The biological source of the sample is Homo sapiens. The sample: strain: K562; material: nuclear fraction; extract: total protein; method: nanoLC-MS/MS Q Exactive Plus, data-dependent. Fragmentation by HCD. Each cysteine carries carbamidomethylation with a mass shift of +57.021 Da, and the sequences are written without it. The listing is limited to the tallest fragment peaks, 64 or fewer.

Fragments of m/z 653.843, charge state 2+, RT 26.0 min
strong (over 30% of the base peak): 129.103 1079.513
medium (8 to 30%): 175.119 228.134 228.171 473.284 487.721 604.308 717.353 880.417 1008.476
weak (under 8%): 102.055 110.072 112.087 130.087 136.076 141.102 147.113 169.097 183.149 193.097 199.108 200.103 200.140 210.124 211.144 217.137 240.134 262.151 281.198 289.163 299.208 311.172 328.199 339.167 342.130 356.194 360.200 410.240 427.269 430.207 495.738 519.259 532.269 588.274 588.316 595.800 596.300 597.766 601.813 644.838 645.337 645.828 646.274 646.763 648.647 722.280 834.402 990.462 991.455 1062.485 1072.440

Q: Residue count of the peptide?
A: 11 residues long.

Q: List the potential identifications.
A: VKAQYEDIANR
Conf.: confident, 99%
Competing matches: none found

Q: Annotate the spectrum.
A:
E immonium: 102.055
R-NH3 immonium: 112.087
Y immonium: 136.076
y1: 175.119
internal-AQ: 200.103
internal-KA: 200.140
b2-NH3: 211.144
b2: 228.171
b3-H2O: 281.198
y2: 289.163
b3: 299.208
internal-KAQ: 328.199
y3: 360.200
b4-NH3: 410.240
b4: 427.269
y4: 473.284
y8-H2O++: 495.738
y5: 588.316
y10-NH3++: 595.800
y10-NH3++ iso1: 596.300
y10++: 604.308
precursor-H2O++: 644.838
precursor-H2O++ iso1: 645.337
y6: 717.353
b7: 834.402
y7: 880.417
y8-H2O: 990.462
y8-NH3: 991.455
y8: 1008.476
y9-NH3: 1062.485
y9: 1079.513